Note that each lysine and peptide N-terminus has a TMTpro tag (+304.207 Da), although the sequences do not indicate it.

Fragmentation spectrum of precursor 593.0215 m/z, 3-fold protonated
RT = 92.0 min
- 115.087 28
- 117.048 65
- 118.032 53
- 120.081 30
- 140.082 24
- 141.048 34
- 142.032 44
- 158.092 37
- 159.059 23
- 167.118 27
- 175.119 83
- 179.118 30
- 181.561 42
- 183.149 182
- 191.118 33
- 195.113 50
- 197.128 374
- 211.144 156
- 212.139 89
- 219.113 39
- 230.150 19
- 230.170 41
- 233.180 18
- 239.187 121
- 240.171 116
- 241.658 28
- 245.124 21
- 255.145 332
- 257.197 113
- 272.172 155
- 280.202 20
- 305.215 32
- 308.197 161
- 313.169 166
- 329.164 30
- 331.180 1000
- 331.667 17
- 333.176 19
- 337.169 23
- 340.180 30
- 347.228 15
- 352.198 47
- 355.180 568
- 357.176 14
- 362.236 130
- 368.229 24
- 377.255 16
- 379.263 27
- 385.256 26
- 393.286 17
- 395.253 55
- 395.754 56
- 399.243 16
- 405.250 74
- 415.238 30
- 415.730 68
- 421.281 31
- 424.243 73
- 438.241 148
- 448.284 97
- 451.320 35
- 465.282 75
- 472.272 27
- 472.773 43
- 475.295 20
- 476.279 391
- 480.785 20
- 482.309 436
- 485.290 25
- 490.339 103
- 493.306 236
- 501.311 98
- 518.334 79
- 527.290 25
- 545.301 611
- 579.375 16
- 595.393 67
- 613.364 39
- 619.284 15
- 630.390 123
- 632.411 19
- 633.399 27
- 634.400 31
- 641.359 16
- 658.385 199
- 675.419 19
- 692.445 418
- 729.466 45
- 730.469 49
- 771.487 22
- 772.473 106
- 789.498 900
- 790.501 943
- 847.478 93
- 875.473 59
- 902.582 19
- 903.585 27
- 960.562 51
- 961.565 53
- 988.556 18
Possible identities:
- AAAASGAAIPPLIPPR, 0.90
Calculated mass: 1776.0582 Da
Cleavages seen: 7 of 15
From protein: Insulin receptor substrate 4 (IRS4, O14654)
Location: 130-145
Neutral mass: 1776.043 Da
Peptide ends: one end was not made by the enzyme
Residues whose order the peaks leave open: A1-A8, I13-P14
Annotation:
y1-NH3 158.09
y1 175.12
y4 2+ 241.66
y2-NH3 255.15
y2 272.17
tag ion 305.22
IPP internal 308.20
y3-NH3 352.20
y7 2+ 395.25
y7 2+ M+1 395.75
IPPL internal 421.28
y4-NH3 465.28
y4 482.31
PPLIP internal 518.33
y5 595.39
b5-H2O 658.39
y6-NH3 675.42
y6 692.45
y7-NH3 772.47
y7 789.50
y8 902.58

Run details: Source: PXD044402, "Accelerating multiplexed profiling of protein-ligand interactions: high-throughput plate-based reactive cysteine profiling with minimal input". Organism(s): Homo sapiens. HEK293T lysate (10–20 µg) treated with compounds (50 µM, 1 h), DBIA probe labelling, SP3 one-pot digestion (Lys-C/trypsin), TMT 18-plex labelling, streptavidin enrichment of probe-labelled cysteine peptides, fractionation, Orbitrap Eclipse LC-MS/MS. The sample: strain: HEK293T; material: cell lysate; extract: DBIA-labelled cysteine peptides, streptavidin enrichment. Digestion was done with trypsin. For these measurements the instrument was Orbitrap Eclipse and fragmentation was done by HCD.